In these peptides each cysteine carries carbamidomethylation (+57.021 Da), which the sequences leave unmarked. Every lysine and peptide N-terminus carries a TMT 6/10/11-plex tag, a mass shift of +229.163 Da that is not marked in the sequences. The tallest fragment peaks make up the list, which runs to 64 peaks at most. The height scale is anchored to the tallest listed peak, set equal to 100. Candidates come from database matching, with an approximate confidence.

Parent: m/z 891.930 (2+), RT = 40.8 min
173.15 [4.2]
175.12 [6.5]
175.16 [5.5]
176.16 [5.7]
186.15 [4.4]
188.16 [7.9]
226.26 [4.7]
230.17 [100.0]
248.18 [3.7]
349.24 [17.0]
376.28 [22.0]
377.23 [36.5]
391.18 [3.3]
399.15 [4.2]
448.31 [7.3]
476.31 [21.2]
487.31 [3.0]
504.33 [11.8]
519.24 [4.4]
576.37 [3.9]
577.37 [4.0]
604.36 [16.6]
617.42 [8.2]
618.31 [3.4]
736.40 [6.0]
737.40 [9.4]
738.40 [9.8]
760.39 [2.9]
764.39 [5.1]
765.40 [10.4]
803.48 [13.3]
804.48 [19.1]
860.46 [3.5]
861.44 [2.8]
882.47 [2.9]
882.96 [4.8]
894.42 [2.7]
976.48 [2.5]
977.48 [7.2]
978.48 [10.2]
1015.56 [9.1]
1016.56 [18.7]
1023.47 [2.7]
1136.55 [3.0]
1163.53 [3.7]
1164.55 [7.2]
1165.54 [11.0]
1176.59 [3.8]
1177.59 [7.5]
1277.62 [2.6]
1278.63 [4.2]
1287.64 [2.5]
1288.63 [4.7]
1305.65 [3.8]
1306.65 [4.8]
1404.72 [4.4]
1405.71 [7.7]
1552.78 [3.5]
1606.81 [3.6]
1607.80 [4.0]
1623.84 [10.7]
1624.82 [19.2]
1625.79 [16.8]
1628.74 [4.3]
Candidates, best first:
- CQ(+0.98)VFEETQIGGER | uncertain, 50%
- anything else | uncertain, 50%
Matched peaks: y1 at 175.12, y7 at 760.39, y10 at 1165.54, b2 at 519.24, b3 at 618.31, b4 at 765.40, b5 at 894.42, b6 at 1023.47, intact tag at 230.17

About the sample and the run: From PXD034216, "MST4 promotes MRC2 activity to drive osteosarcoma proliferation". Source species: Homo sapiens. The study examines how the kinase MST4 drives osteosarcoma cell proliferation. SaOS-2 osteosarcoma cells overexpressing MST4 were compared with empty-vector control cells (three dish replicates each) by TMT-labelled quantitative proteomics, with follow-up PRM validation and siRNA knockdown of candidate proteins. Experimental condition: strain: SaOS-2; material: osteosarcoma cells; tmt mix: MST4 overexpression and empty vector control, three replicates each. Protein cleavage by trypsin. The instrument in this experiment was Orbitrap Fusion; ions were fragmented by HCD.